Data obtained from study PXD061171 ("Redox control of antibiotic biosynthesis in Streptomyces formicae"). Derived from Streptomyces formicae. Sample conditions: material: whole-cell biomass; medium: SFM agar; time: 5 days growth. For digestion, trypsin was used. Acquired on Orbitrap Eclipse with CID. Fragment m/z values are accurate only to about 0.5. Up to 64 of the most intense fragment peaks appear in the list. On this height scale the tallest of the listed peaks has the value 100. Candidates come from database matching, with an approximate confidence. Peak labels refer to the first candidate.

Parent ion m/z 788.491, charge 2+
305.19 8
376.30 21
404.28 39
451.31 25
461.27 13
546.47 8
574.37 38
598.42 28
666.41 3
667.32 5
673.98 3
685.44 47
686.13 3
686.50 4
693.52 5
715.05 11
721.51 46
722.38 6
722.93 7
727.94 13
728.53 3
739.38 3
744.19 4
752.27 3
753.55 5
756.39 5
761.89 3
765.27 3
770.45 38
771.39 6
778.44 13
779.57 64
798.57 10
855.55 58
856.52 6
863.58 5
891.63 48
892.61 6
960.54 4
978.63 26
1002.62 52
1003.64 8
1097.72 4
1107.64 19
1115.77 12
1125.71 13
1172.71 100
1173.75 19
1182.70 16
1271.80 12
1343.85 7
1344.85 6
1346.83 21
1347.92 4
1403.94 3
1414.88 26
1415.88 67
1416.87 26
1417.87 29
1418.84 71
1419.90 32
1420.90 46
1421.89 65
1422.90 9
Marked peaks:
451.31,y1
598.42,y2
685.44,y3
798.57,y4
855.55,y5
1002.62,y6
1115.77,y7
1172.71,y8
404.28,b1
461.27,b2
574.37,b3
721.51,b4
778.44,b5
891.63,b6
978.63,b7
1125.71,b8
960.54,b7-H2O
1107.64,b8-H2O
376.30,a1
546.47,a3
693.52,a4
863.58,a6
779.57,precursor-H2O 2+
722.38,b4 isotope
856.52,y5 isotope
892.61,b6 isotope
1003.64,y6 isotope
1173.75,y8 isotope
Sequence: [TMTpro]-VGLFGLSFK[TMTpro] - 0.99
PTMs: a TMTpro tag on the N-terminus and a TMTpro tag on K9 | Explained intensity: 56% | Bond coverage: 8 of 8 | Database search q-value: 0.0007 | Protein's organism: Streptomyces formicae | Neutral mass: 1574.967 Da